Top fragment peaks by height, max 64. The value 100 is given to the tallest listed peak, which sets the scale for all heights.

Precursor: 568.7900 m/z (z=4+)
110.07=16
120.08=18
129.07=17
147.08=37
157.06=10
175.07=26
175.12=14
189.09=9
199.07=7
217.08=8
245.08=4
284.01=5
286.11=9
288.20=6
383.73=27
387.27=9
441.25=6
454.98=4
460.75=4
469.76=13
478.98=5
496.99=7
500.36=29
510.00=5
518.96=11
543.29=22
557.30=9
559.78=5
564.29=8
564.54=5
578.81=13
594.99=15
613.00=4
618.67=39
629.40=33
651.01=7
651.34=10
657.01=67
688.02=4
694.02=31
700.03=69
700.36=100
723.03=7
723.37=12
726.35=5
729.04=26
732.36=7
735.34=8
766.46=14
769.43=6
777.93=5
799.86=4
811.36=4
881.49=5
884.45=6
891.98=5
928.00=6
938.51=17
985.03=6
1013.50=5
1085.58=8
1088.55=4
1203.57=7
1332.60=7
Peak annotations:
175.12 → y1 +R
288.20 → y2 +I
387.27 → y3 +V
500.36 → y4 +L
629.40 → y5 +E
766.46 → y6 +H
383.73 → y6 2+
881.49 → y7 +D
441.25 → y7 2+
938.51 → y8 +G
469.76 → y8 2+
1085.58 → y9 +F
543.29 → y9 2+
578.81 → y10 2+ +A
777.93 → y13 2+ +REL
518.96 → y13 3+
557.30 → y14 3+ +D
891.98 → y15 2+ +L
594.99 → y15 3+
618.67 → y16 3+ +A
657.01 → y17 3+ +D
700.03 → y18 3+ +E
729.04 → y19 3+ +S
175.07 → b2 +SS
460.75 → y8-H2O 2+
157.06 → b2-H2O
286.11 → b3-H2O
147.08 → a2
564.29 → precursor-H2O 4+
564.54 → precursor-NH3 4+
189.09 → internal SE-CO
199.07 → internal SE-H2O
217.08 → internal SE
245.08 → internal ED
110.07 → immonium H
120.08 → immonium F
700.36 → y18 3+ 13C
Hits:
1. SSEDALDRELAFGDHELVIR: 99%
Chemical formula: C97H154N28O35
Theoretical neutral mass: 2271.1131 Da
Error: +7.8 ppm
Organism: Homo sapiens
Measured neutral mass: 2271.131 Da
Residues the ladder does not order: R8-L10

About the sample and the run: Biological source: Homo sapiens. Peptide fragmentation: HCD.